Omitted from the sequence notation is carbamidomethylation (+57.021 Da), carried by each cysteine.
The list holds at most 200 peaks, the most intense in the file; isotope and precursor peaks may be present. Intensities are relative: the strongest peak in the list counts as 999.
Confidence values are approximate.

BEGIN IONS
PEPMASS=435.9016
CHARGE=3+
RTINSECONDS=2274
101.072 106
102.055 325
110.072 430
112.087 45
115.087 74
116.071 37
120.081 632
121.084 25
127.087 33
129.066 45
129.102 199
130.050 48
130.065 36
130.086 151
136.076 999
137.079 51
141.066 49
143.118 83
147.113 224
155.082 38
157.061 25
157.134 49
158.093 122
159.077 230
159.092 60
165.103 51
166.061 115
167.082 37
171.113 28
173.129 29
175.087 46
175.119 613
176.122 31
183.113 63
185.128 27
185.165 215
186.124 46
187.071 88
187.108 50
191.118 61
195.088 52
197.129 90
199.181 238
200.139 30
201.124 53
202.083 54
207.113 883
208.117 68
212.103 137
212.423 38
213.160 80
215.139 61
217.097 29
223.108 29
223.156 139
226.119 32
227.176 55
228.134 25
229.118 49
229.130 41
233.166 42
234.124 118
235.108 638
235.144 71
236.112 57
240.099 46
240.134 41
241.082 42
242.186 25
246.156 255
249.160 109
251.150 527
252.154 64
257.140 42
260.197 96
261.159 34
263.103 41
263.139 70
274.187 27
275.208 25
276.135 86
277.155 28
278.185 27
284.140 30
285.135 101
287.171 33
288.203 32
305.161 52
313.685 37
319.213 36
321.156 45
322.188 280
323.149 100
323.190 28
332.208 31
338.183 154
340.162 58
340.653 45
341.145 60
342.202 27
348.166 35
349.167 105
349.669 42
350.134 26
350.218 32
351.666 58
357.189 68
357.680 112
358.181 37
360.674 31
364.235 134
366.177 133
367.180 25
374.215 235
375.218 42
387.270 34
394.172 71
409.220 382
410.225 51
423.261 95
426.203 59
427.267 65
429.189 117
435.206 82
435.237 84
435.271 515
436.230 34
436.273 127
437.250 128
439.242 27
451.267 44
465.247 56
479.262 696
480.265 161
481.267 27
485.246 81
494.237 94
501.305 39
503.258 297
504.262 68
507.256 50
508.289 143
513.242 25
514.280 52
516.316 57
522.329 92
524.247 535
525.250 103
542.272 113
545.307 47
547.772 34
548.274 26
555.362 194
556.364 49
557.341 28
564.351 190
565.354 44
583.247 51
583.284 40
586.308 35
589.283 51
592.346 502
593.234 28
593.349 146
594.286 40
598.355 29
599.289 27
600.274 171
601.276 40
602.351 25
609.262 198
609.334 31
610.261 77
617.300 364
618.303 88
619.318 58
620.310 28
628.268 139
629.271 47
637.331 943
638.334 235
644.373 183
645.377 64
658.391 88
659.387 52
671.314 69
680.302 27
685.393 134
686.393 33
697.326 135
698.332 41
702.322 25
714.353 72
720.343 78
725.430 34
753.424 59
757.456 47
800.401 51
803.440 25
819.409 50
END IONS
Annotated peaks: 101.072 = immonium Q | 102.055 = immonium E | 110.072 = immonium H | 112.087 = immonium R-NH3 | 158.093 = y1-NH3 | 175.119 = y1 | 176.122 = y1 isotope | 223.156 = a2 | 229.130 = y2-NH3 | 240.134 = b4++ | 246.156 = y2 | 251.150 = b2 | 252.154 = b2 isotope | 341.145 = internal PNE | 342.202 = internal IDL | 349.167 = y6-NH3++ | 349.669 = y6-NH3++ isotope | 357.189 = y3-NH3 | 357.680 = y6++ | 358.181 = y6++ isotope | 364.235 = b3 | 366.177 = internal HID | 367.180 = internal HID isotope | 374.215 = y3 | 375.218 = y3 isotope | 451.267 = a4 | 479.262 = b4 | 480.265 = b4 isotope | 481.267 = b4 2nd isotope | 485.246 = y4-H2O | 503.258 = y4 | 504.262 = y4 isotope | 564.351 = a5 | 565.354 = a5 isotope | 592.346 = b5 | 593.349 = b5 isotope | 599.289 = y5-H2O | 600.274 = y5-NH3 | 601.276 = y5-NH3 isotope | 617.300 = y5 | 618.303 = y5 isotope | 697.326 = y6-NH3 | 698.332 = y6-NH3 isotope | 714.353 = y6 | 803.440 = b7
Leading candidate: IHIDLPNEQAR [0.99]
Mass error: -0.6 ppm | Matched intensity: 31% | Bond coverage: 9 of 10 | Source protein: 26S proteasome regulatory subunit 10B (Psmc6, P62334) | Species: Mus musculus | Residues the ladder does not order: I1-H2

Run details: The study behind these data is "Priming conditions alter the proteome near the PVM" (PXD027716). The sample under study is from Mus musculus. The sample: strain: T. gondii ME49 expressing GFP and luciferase; material: bone marrow-derived dendritic cells; treatment: Toxoplasma gondii infection; time: 2 h post-infection. Digestion of the proteins employed trypsin. Spectra were recorded on Q Exactive HF using HCD fragmentation.